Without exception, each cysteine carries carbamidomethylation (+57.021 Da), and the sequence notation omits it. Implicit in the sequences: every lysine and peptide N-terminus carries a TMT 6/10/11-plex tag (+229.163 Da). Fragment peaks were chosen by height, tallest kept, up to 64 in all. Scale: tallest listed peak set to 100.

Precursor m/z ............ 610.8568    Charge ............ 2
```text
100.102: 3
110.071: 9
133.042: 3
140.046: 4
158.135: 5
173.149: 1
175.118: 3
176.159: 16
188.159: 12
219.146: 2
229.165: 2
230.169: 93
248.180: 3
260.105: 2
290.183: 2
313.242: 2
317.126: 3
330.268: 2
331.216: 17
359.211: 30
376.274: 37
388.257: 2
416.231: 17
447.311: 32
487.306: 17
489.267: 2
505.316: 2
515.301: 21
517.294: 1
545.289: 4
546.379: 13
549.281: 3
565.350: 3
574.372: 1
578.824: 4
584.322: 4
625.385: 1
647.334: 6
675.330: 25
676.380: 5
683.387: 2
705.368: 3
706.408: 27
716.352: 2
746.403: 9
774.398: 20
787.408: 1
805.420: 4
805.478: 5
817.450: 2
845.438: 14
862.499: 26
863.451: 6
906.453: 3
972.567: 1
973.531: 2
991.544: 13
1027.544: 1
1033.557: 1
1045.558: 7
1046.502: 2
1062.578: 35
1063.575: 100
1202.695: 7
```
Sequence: EGVCVAK (confident)
Mods: only the fixed ones
Elemental formula: C47[13C]8H95N11[15N]2O15S
Precursor mass error: -0.8 ppm
Share of listed intensity explained: 59%
Cleavages seen: 6 of 6
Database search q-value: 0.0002
Protein's organism: Nematostella vectensis
Precursor neutral mass: 1219.699 Da
Peak assignments:
```text
100.102: 3 <unknown>
110.071: 9 <unknown>
133.042: 3 <immonium C(cam)>
140.046: 4 <unknown>
158.135: 5 <unknown>
173.149: 1 <unknown>
175.118: 3 <unknown>
176.159: 16 <unknown>
188.159: 12 <unknown>
219.146: 2 <unknown>
229.165: 2 <unknown>
230.169: 93 <cleaved tag>
248.180: 3 <unknown>
260.105: 2 <internal VC>
290.183: 2 <unknown>
313.242: 2 <unknown>
317.126: 3 <internal GVC>
330.268: 2 <unknown>
331.216: 17 <a1+>
359.211: 30 <b1+>
376.274: 37 <y1+>
388.257: 2 <unknown>
416.231: 17 <b2+>
447.311: 32 <y2+>
487.306: 17 <a3+>
489.267: 2 <unknown>
505.316: 2 <unknown>
515.301: 21 <b3+>
517.294: 1 <unknown>
545.289: 4 <unknown>
546.379: 13 <y3+>
549.281: 3 <unknown>
565.350: 3 <unknown>
574.372: 1 <unknown>
578.824: 4 <unknown>
584.322: 4 <unknown>
625.385: 1 <unknown>
647.334: 6 <a4+>
675.330: 25 <b4+>
676.380: 5 <unknown>
683.387: 2 <unknown>
705.368: 3 <unknown>
706.408: 27 <y4+>
716.352: 2 <unknown>
746.403: 9 <a5+>
774.398: 20 <b5+>
787.408: 1 <unknown>
805.420: 4 <unknown>
805.478: 5 <y5+>
817.450: 2 <unknown>
845.438: 14 <b6+>
862.499: 26 <y6+>
863.451: 6 <unknown>
906.453: 3 <unknown>
972.567: 1 <unknown>
973.531: 2 <unknown>
991.544: 13 <unknown>
1027.544: 1 <unknown>
1033.557: 1 <unknown>
1045.558: 7 <unknown>
1046.502: 2 <unknown>
1062.578: 35 <unknown>
1063.575: 100 <unknown>
1202.695: 7 <unknown>
```

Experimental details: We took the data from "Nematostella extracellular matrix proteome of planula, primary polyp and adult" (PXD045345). This sample is of Nematostella vectensis origin. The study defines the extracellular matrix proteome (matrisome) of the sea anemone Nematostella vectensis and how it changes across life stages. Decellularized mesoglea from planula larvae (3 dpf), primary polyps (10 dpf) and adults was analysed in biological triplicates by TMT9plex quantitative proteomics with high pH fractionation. Experimental condition: material: decellularized mesoglea (extracellular matrix). Proteins were subjected to digestion with trypsin. MS instrument: Q Exactive.